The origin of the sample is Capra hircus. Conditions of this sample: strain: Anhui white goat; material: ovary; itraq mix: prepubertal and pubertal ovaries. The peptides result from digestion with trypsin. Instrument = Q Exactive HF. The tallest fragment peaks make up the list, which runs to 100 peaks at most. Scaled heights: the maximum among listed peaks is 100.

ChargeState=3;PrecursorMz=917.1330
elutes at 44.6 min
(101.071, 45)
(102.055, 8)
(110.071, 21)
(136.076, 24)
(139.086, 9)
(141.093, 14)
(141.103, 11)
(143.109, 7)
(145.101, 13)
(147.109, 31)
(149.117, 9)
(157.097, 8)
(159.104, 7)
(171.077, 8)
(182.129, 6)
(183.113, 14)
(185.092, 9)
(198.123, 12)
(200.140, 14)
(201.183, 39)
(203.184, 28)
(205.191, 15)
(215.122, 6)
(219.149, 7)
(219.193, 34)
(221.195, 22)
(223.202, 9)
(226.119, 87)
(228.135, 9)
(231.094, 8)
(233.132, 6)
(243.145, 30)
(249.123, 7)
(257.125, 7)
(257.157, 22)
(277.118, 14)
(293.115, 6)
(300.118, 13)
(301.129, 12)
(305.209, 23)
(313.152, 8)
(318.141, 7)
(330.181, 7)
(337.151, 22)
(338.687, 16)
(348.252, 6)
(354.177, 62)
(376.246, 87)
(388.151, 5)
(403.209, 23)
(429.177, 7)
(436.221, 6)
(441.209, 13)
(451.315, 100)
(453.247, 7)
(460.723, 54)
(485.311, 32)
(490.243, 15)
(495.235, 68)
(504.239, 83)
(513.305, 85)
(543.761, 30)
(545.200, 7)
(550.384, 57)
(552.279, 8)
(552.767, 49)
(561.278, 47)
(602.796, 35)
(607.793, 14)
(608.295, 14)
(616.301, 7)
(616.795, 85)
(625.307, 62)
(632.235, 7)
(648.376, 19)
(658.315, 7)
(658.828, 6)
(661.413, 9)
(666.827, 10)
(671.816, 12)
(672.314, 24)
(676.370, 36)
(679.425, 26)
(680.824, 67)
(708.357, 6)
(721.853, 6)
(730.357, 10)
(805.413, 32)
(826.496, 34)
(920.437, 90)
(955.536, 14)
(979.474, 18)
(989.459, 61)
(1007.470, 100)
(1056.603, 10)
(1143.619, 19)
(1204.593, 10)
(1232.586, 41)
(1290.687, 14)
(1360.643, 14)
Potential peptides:
* (itraq8)-AHYEDSPQQVFSTEFEVK(itraq8), probability 0.99
Molecular formula: C110[13C]14H185N29[15N]2O39
Calculated monoisotopic mass: 2748.3856 Da
Neutral mass: 2748.377 Da
Order not fixed by the main ion series: S12-T13
Fragment assignments:
  101.071 imm. Q
  102.055 imm. E
  110.071 imm. H
  136.076 imm. Y
  157.097 int(SP-CO)
  185.092 int(SP)
  198.123 int(PQ-CO)
  200.140 int(QV-CO)
  226.119 int(PQ)
  228.135 int(QV)
  249.123 int(EF-CO)
  257.125 int(QQ)
  257.157 b2++
  277.118 int(EF)
  300.118 int(DSP)
  301.129 int(HY)
  305.209 whole tag
  313.152 int(SPQ)
  338.687 b3++
  348.252 a1+
  354.177 int(PQQ)
  376.246 b1+
  403.209 b4++
  441.209 int(SPQQ)
  451.315 y1+
  453.247 int(PQQV)
  460.723 b5++
  485.311 a2+
  495.235 b6-H2O++
  504.239 b6++
  513.305 b2+
  543.761 b7-H2O++
  545.200 int(HYED)
  550.384 y2+
  552.767 b7++
  607.793 b8-H2O++
  608.295 b8-H2O++ M+1
  616.795 b8++
  648.376 a3+
  661.413 y3-H2O+
  671.816 b9-H2O++
  672.314 b9-NH3++
  676.370 b3+
  679.425 y3+
  680.824 b9++
  730.357 b10++
  805.413 b4+
  826.496 y4+
  920.437 b5+
  955.536 y5+
  979.474 a6+
  989.459 b6-H2O+
  1007.470 b6+
  1143.619 y7+
  1204.593 a8+
  1232.586 b8+
  1290.687 y8+
  1360.643 b9+